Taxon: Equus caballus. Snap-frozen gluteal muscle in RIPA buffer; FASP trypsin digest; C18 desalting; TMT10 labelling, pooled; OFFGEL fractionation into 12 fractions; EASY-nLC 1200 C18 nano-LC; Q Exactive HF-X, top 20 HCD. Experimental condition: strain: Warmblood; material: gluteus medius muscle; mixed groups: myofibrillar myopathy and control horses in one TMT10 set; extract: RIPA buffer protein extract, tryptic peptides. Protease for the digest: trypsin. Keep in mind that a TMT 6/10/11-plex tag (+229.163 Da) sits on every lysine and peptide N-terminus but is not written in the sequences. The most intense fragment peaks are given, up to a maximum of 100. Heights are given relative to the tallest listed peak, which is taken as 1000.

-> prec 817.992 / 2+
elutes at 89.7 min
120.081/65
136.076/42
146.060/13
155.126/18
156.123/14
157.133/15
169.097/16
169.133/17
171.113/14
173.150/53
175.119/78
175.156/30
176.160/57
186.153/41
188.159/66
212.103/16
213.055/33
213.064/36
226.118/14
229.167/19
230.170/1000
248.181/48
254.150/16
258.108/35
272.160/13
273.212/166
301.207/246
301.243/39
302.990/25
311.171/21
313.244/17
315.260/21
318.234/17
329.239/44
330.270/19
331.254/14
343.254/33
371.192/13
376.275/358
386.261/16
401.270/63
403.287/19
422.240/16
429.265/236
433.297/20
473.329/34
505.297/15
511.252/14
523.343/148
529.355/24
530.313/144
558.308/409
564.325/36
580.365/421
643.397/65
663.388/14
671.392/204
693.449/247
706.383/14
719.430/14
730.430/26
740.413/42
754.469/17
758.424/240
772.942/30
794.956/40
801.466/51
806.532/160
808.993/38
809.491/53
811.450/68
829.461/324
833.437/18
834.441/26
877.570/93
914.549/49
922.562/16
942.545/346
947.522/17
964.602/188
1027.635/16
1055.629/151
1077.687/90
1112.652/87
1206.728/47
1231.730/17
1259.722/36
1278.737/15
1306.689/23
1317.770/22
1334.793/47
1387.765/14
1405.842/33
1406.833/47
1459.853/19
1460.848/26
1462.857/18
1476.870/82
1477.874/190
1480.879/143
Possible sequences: {"AQELSALLGFK": "99%"}
Mods: only the fixed ones | Molecular formula: C70[13C]8H129N15[15N]2O20 | Share of listed intensity explained: 76% | Backbone bonds with an ion: 10 of 10 | Species: Equus caballus | Neutral mass: 1633.969 Da | Residues the ladder does not order: none
Explained peaks: [(230.170, "whole tag"), (580.365, "y3"), (558.308, "b3"), (376.275, "y1"), (942.545, "b7"), (829.461, "b6"), (693.449, "y4"), (301.207, "b1"), (758.424, "b5"), (429.265, "b2"), (671.392, "b4"), (964.602, "y7"), (273.212, "a1"), (806.532, "y5"), (1055.629, "b8"), (523.343, "y2"), (530.313, "a3"), (877.570, "y6"), (1077.687, "y8"), (1112.652, "b9"), (811.450, "b6-18"), (120.081, "imm. F"), (643.397, "a4"), (401.270, "a2"), (809.491, "precursor-17^2"), (801.466, "a6"), (914.549, "a7"), (1206.728, "y9"), (1334.793, "y10"), (740.413, "b5-18"), (808.993, "precursor-18^2"), (1259.722, "b10"), (258.108, "int. QE"), (730.430, "a5"), (1317.770, "y10-17"), (1231.730, "a10"), (1027.635, "a8"), (254.150, "int. LSA-18"), (171.113, "int. LG"), (371.192, "int. QEL"), (272.160, "int. LSA")]